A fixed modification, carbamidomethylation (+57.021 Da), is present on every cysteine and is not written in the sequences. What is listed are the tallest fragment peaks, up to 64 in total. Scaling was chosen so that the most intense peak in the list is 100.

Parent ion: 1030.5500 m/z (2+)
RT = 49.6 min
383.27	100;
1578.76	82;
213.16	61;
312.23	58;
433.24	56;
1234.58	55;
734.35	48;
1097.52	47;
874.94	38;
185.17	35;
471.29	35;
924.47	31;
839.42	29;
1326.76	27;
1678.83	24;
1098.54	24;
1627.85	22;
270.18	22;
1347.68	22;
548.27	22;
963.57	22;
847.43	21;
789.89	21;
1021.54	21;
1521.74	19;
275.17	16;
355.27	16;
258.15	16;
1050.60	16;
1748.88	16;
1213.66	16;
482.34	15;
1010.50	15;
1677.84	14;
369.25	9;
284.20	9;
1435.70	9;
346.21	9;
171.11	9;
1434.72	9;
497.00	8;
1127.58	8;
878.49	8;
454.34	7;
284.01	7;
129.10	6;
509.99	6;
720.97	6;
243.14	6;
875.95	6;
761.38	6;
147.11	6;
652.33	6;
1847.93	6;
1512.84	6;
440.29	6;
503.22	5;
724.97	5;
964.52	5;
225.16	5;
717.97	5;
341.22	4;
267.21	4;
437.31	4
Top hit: LVVAVGSSLHSYIWDSAQK [near certain]
Calculated monoisotopic mass: 2059.0738 Da
Precursor error: +5.6 ppm
Intensity explained: 86%
Species: Homo sapiens
Precursor neutral mass: 2059.085 Da
What each peak is: 147.11 [y1] | 275.17 [y2] | 346.21 [y3] | 433.24 [y4] | 548.27 [y5] | 734.35 [y6] | 847.43 [y7] | 1010.50 [y8] | 1097.52 [y9] | 1234.58 [y10] | 1347.68 [y11] | 1434.72 [y12] | 1521.74 [y13] | 761.38 [y13++] | 1578.76 [y14] | 789.89 [y14++] | 1677.84 [y15] | 839.42 [y15++] | 1748.88 [y16] | 874.94 [y16++] | 1847.93 [y17] | 924.47 [y17++] | 213.16 [b2] | 312.23 [b3] | 383.27 [b4] | 482.34 [b5] | 963.57 [b10] | 1050.60 [b11] | 1213.66 [b12] | 1326.76 [b13] | 1512.84 [b14] | 1627.85 [b15] | 129.10 [y1-H2O] | 258.15 [y2-NH3] | 185.17 [a2] | 355.27 [a4] | 454.34 [a5] | 1021.54 [precursor-H2O++] | 171.11 [int(VA)] | 270.18 [int(VVA)] | 369.25 [int(VVAV)] | 1678.83 [y15 isotope]

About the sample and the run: Organism(s): Homo sapiens. Digestion enzyme: trypsin. Which fragmentation method? HCD.